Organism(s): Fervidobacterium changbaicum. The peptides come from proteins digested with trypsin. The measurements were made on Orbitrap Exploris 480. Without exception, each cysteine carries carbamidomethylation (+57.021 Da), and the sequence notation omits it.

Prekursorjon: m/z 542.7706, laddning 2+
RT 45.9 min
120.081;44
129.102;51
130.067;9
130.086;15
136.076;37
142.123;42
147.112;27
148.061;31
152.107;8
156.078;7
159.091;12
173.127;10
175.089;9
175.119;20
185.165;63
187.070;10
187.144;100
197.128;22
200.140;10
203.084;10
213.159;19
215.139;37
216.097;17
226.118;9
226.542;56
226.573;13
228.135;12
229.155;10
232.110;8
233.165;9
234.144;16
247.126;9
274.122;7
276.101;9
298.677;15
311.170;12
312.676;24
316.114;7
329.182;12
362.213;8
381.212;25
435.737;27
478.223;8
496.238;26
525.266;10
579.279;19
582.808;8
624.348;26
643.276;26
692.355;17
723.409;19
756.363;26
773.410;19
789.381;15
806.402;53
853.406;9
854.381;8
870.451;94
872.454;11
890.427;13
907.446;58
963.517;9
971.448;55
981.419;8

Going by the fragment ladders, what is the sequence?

Taking the precursor at m/z 542.7706 with its charge of 2+, we get a neutral mass of 1083.527 Da.

y series read C-terminus first; origin at water plus a proton (19.018):
y1 147.112: +128.094 = K
y2 234.144: +87.032 = S
y3 381.212: +147.068 = F
y4 496.238: +115.026 = D
y5 643.276: +147.038 = M(+15.99)
y6 756.363: +113.087 = L/I
y8 971.448: +215.085 = maybe N + T, or Q + S; order not shown
From the final y ion to the whole peptide (MH+): 113.09 = L/I

Series: b; read from: N-terminus; start: a proton (1.007):
b2 215.139: +214.132 = maybe L/I + T; order not shown
b3 329.182: +114.043 = N

Joining the ladders at b 215.139 and y 971.448: 101.05 = T

Spectrum assigned to ITNLM[Oxidation]DFSK (calc. 1083.527 Da). The steps do not tell L from I, so the letters chosen there are not shown by the ladders.

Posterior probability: 0.99
Labelled peaks: 120.08 [Imm-F] | 129.10 [y1-H2O] | 130.09 [y1-NH3] | 147.11 [y1] | 187.14 [a2] | 197.13 [b2-H2O] | 215.14 [b2] | 234.14 [y2] | 311.17 [b3-H2O] | 329.18 [b3] | 381.21 [y3] | 496.24 [y4] | 579.28 [y5-CH4SO] | 643.28 [y5] | 692.36 [y6-CH4SO] | 756.36 [y6] | 806.40 [y7-CH4SO] | 907.45 [y8-CH4SO] | 971.45 [y8]